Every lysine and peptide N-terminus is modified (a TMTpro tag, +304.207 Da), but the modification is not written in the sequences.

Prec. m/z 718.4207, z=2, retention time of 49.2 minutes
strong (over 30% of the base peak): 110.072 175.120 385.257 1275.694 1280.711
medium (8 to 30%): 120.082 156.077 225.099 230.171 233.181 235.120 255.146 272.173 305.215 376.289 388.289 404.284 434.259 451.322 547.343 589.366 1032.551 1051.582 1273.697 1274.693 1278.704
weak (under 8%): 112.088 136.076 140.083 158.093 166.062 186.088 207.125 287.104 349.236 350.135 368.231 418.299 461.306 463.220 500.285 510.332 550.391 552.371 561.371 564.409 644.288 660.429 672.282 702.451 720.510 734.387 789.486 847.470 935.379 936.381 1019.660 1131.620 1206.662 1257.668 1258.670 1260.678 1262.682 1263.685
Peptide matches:
- VGQISFDLPR (0.99)
Modifications: only the fixed ones | Monoisotopic mass: 1434.8156 Da | Matched intensity: 44% | Organism: Mus musculus | Observed mass: 1434.827 Da | Residues whose order the peaks leave open: none
Fragment assignments:
Imm-R-NH3	112.088
Imm-F	120.082
y1-NH3	158.093
y1	175.120
y2-NH3	255.146
y2	272.173
intact tag	305.215
int. SFD	350.135
y3-NH3	368.231
a1	376.289
y3	385.257
b1	404.284
b2	461.306
int. ISFD	463.220
y4	500.285
a3	561.371
b3	589.366
b4	702.451
y6	734.387
b5	789.486
y7	847.470
y9	1032.551
b7	1051.582

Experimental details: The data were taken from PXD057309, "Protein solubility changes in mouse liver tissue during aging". Sample origin: Mus musculus. The peptides come from proteins digested with trypsin. The peptide ions were fragmented by HCD; the mass spectrometer was Orbitrap Exploris 480.